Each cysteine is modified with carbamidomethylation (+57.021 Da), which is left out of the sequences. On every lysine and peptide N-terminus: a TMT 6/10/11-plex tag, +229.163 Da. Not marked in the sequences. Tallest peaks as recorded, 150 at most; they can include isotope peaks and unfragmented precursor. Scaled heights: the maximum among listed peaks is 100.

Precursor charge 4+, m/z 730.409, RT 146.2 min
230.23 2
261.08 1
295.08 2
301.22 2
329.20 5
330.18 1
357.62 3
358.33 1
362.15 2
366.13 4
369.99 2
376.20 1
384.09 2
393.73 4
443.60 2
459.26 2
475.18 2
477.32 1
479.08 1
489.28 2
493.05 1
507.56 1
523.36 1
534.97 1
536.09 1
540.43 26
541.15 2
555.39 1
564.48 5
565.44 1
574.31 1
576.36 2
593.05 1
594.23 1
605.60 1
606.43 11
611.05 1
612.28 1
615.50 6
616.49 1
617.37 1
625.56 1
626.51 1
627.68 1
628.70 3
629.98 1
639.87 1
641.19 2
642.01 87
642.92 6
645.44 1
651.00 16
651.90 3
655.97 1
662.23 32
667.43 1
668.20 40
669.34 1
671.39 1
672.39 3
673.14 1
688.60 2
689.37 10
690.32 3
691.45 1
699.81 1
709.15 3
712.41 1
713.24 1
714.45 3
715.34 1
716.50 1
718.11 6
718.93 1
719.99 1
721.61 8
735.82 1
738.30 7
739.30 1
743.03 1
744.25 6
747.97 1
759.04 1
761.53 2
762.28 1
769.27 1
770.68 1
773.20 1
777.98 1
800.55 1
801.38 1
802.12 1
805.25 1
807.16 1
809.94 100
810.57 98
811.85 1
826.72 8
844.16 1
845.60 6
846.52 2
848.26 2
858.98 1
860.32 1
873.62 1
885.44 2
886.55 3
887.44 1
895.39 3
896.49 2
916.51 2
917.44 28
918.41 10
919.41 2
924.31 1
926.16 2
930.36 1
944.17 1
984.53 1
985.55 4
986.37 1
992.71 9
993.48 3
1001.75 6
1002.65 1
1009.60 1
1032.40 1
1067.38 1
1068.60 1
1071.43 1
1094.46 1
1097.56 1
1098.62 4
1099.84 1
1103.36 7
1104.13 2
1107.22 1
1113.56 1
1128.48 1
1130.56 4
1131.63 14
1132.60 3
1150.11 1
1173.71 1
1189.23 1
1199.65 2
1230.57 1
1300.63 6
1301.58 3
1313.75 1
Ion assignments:
y4	714.45
y10^2+	718.11
y12^2+ +PS	809.94
y12^3+	540.43
y13^2+ +A	845.60
y17^2+	1001.75
y17^3+	668.20
b4	689.37
b6 +PM	917.44
b11	1300.63
b11^2+	651.00
b19^2+	1103.36
y17-H2O^2+	992.71
y17-H2O^3+	662.23
b4-NH3	672.39
b11-H2O^2+	642.01
y4 M+1	715.34
b6 M+1	918.41
b11 M+1	1301.58
Candidates, best first: {"MSQLPMPGGTAPSPLRPWAPQIK": "99%"}
Molecular formula: C127[13C]8H218N32[15N]2O33S2 | Bonds covered: 6 of 22 | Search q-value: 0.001 | Protein match: Synapsin-3 (SYN3, O14994) | Residues: 393-415 | Organism: Homo sapiens | Precursor neutral mass: 2917.607 Da

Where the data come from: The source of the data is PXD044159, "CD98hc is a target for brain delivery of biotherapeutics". Taxon: Homo sapiens. The study engineers an Fc-based transport vehicle binding CD98hc (SLC3A2) to carry antibodies across the blood-brain barrier, and characterises its kinetics and biodistribution in knock-in mice and cynomolgus monkeys. These runs are TMT-multiplexed proteomics of isolated brain vessels (capillaries), likely used to profile membrane transporter targets such as CD98hc at the blood-brain barrier. The runs are two TMT sets, each split into 8 high-pH fractions. Peptides were produced with trypsin as the protease. Which instrument and fragmentation? Orbitrap Fusion and CID. Low-resolution MS/MS; allow 0.5 m/z on fragment masses.